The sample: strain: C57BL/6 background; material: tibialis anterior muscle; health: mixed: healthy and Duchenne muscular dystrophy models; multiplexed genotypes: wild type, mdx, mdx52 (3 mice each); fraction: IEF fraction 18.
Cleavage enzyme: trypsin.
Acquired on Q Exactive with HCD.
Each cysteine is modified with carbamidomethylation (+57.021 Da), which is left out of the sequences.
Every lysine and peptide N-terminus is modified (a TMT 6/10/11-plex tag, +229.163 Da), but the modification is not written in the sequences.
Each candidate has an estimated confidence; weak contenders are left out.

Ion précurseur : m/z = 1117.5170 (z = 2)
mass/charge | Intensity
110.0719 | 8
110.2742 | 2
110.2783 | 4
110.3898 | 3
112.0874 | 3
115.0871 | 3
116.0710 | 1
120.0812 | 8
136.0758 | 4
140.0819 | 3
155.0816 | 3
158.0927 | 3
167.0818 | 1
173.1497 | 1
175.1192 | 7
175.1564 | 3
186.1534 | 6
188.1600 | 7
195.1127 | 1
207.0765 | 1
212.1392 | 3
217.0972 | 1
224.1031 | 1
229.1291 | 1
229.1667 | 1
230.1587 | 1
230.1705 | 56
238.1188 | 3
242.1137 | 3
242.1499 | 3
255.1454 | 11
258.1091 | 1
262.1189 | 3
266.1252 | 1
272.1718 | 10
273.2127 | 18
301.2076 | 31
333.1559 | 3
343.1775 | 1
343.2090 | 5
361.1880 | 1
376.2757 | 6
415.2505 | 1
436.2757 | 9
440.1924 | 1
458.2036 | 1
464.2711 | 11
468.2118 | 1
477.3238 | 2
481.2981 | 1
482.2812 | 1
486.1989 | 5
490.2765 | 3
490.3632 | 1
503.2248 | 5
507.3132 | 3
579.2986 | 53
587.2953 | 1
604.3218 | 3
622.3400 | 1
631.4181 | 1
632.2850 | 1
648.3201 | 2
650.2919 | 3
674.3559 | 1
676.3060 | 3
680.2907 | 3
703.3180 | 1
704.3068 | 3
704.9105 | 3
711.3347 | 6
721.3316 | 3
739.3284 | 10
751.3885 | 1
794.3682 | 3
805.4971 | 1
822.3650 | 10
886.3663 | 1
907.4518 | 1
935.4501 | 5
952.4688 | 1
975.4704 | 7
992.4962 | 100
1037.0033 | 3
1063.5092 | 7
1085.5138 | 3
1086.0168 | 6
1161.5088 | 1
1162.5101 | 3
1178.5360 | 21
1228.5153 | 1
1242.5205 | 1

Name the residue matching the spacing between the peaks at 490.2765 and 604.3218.
The spacing of 114.0453 matches asparagine (N), whose residue mass is 114.0429.

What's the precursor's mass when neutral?
Mass (neutral) 2233.019 Da, computed as (m/z − 1.00728) × 2.

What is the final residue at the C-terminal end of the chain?
R (arginine).

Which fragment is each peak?
175.1192 = y1, 272.1718 = y2, 343.2090 = y3, 490.2765 = y4, 604.3218 = y5, 751.3885 = y6, 992.4962 = y9, 301.2076 = b1, 464.2711 = b2, 579.2986 = b3, 739.3284 = b4, 886.3663 = b5, 158.0927 = y1-NH3, 255.1454 = y2-NH3, 587.2953 = y5-NH3, 975.4704 = y9-NH3, 822.3650 = b5-CH4SO, 935.4501 = b6-CH4SO, 1063.5092 = b7-CH4SO, 1178.5360 = b8-CH4SO, 273.2127 = a1, 436.2757 = a2, 711.3347 = a4, 1085.5138 = precursor-CH4SO²⁺, 155.0816 = int PG, 224.1031 = int PGS-H2O, 242.1137 = int PGS, 242.1499 = int LQ, 262.1189 = int FN, 333.1559 = int NFA, 503.2248 = int PGSFN, 650.2919 = int PGSFNF, 112.0874 = immonium R-NH3, 120.0812 = immonium F, 136.0758 = immonium Y, 230.1705 = cleaved tag, 1086.0168 = precursor-CH4SO²⁺+i

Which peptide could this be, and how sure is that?
#1 AYDCM[+15.9949]LQDPGSFNFAPR (very high, 99%)

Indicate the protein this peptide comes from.
Supervillin (Svil, Q8K4L3), residues 1942 to 1958.

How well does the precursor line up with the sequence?
Against the calculated m/z of 1117.5140, the error is +2.7 ppm.

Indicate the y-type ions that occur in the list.
y1, y2, y3, y4, y5, y6 and y9.